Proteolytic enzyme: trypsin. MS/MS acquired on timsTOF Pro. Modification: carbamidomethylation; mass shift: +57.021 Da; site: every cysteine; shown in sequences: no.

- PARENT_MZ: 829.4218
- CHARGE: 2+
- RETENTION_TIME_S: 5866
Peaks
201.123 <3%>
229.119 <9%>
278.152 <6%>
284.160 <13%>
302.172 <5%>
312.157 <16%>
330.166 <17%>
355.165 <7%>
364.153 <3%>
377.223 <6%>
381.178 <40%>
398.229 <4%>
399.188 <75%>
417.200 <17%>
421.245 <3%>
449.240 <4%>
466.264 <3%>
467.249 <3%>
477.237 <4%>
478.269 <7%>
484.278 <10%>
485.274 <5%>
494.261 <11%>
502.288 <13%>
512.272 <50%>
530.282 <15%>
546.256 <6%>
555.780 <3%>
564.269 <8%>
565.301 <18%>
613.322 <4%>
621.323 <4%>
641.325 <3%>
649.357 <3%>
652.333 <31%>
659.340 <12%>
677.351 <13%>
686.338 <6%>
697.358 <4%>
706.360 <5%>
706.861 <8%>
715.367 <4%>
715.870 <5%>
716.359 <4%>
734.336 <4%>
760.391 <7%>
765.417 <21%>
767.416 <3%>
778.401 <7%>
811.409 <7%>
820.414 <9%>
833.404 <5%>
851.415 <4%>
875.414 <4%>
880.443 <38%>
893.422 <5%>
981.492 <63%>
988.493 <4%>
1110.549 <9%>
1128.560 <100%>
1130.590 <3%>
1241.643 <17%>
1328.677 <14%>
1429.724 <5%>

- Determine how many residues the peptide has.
  The peptide is 15 residues long.

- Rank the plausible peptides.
  DFTSILTDLSSTMVK [98%]

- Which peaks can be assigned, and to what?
  m/z 284.160: int(TSI-H2O)
m/z 302.172: int(TSI)
m/z 312.157: int(LTD-H2O)
m/z 330.166: int(LTD)
m/z 364.153: b3
m/z 377.223: y3
m/z 417.200: int(TDLS)
m/z 449.240: int(FTSI)
m/z 478.269: y4
m/z 546.256: b5-H2O
m/z 564.269: b5
m/z 565.301: y5
m/z 649.357: a6
m/z 652.333: y6
m/z 659.340: b6-H2O
m/z 677.351: b6
m/z 760.391: b7-H2O
m/z 765.417: y7
m/z 778.401: b7
m/z 820.414: prec-H2O 2+
m/z 875.414: b8-H2O
m/z 880.443: y8
m/z 893.422: b8
m/z 981.492: y9
m/z 988.493: b9-H2O

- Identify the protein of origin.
  BSD domain-containing protein (XAT740_LOCUS34305, A0A815L1Z2, Adineta ricciae), residues 73 to 87.